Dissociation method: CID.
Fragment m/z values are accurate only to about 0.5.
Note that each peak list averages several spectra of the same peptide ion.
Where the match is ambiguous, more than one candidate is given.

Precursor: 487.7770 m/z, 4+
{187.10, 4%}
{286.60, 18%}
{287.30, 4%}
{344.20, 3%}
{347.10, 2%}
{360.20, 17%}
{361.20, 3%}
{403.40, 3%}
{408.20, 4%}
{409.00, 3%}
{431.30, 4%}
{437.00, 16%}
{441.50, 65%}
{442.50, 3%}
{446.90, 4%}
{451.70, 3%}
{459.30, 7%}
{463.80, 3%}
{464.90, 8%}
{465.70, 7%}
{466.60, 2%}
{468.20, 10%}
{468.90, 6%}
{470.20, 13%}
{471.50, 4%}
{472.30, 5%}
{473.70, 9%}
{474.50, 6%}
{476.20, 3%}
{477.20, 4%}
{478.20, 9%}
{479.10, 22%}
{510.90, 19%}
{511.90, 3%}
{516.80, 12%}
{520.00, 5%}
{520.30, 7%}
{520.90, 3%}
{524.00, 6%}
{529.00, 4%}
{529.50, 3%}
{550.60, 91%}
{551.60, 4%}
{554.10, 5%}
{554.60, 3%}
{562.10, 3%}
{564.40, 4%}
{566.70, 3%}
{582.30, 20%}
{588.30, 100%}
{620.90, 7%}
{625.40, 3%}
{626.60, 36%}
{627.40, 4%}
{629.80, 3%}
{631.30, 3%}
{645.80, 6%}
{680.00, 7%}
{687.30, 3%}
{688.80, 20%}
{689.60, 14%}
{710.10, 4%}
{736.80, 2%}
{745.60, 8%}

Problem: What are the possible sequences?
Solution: ADLTEKYAQIKDIVGKR 0.99

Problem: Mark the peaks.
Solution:
187.10: b_2
286.60: y_5^2+
360.20: y_3
361.20: y_3 isotope
459.30: y_4
464.90: y_8^2+
473.70: y_12^3+
510.90: b_9^2+
516.80: y_13^3+
550.60: y_14^3+
588.30: y_15^3+
626.60: y_16^3+
688.80: b_12^2+
745.60: b_13^2+

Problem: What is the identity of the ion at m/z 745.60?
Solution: Assignment for m/z 745.60: b_13^2+, i.e. the first 13 residues (ADLTEKYAQIKDI), charge 2+.

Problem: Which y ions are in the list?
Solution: y3, y4, y5, y8, y12, y13, y14, y15 and y16.

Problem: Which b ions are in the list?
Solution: b2, b9, b12 and b13.